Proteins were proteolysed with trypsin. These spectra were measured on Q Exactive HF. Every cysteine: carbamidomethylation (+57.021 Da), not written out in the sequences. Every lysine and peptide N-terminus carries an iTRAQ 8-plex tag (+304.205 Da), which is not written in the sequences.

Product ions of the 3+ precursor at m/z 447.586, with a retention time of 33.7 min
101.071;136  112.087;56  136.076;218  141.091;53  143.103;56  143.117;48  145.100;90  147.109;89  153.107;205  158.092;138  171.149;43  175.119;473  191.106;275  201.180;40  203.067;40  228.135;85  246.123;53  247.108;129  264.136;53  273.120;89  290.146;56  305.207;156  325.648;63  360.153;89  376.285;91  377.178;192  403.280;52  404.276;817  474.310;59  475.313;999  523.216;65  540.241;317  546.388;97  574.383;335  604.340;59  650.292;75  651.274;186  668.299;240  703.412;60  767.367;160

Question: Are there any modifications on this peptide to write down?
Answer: Negative.

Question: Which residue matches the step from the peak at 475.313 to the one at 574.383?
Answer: Observed 99.070, residue mass 99.068, matched to valine (V).

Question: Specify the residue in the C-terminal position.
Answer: Arginine, i.e. R.

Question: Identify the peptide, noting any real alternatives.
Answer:
1) VAVVQYSDR	almost certain

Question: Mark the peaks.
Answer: y1 (175.119); y2 (290.146); y3 (377.178); y4 (540.241); y5 (668.299); y6 (767.367); b1 (404.276); b2 (475.313); b3 (574.383); y1-NH3 (158.092); y2-NH3 (273.120); y3-NH3 (360.153); y4-NH3 (523.216); y5-H2O (650.292); y5-NH3 (651.274); y5-H2O 2+ (325.648); a1 (376.285); a3 (546.388); int. SD (203.067); int. VQ (228.135); imm. Q (101.071); imm. R-NH3 (112.087); imm. Y (136.076)

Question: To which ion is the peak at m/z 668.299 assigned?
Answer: m/z 668.299, ion y5, the last 5 residues (QYSDR), charge 1+.

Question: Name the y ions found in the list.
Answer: y1, y2, y3, y4, y5 and y6.